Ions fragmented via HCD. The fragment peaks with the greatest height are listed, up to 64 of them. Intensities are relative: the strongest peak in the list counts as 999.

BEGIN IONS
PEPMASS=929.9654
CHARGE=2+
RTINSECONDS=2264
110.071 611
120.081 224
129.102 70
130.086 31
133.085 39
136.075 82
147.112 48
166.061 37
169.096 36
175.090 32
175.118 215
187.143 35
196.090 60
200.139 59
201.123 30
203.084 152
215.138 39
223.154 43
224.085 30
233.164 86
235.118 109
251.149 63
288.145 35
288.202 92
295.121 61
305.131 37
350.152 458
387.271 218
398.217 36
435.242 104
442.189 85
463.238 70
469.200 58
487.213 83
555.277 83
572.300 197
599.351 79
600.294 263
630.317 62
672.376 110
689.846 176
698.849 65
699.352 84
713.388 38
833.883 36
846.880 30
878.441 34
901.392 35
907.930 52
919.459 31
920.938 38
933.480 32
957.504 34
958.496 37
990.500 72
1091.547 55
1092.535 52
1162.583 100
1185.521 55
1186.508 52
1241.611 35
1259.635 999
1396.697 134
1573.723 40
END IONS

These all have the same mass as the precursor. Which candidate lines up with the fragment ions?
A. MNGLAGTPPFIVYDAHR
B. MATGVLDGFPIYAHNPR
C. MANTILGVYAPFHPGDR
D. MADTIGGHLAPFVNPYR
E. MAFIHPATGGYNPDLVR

Candidate E: MAFIHPATGGYNPDLVR. How many b and y ions match? 1 for A, 2 for B, 2 for C, 3 for D and 16 for E.

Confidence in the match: confident, 99%
Peak labels: 110.071 immonium H, 120.081 immonium F, 136.075 immonium Y, 169.096 internal PA, 175.090 a2, 175.118 y1, 203.084 b2, 223.154 internal IH-CO, 235.118 internal HP, 251.149 internal IH, 350.152 b3, 387.271 y3, 398.217 internal FIH, 435.242 a4, 463.238 b4, 572.300 a5, 599.351 y5, 600.294 b5, 630.317 y12²⁺, 689.846 y13-H2O²⁺, 698.849 y13²⁺, 699.352 y13²⁺ isotope, 713.388 y6, 933.480 y8, 990.500 y9, 1091.547 y10, 1162.583 y11, 1241.611 y12-H2O, 1259.635 y12, 1396.697 y13